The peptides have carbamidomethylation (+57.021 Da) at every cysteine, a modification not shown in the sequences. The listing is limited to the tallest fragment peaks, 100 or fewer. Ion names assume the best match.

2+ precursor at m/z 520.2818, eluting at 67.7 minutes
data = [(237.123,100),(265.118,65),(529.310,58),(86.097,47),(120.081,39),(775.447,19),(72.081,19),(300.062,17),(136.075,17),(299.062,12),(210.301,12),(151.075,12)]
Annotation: y5 = 529.31, y7 +FV = 775.45, b2 +TY = 265.12, a2 = 237.12, immonium V = 72.08, immonium L/I = 86.10, immonium F = 120.08, immonium Y = 136.08
ID: TYFVPSLGR
ID confidence: 90%
Runners-up: none
Modifications: none
Calculated monoisotopic mass: 1038.5498 Da
Bonds covered: 2 of 8
Observed mass: 1038.549 Da
Residues the ladder does not order: T1-Y2, F3-V4, P5-R9

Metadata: Material from Microbacterium sp. LEw-1055 was analysed. The sample: strain: Viu22. Enzyme: trypsin. The mass spectrometer used for acquisition was Q Exactive HF.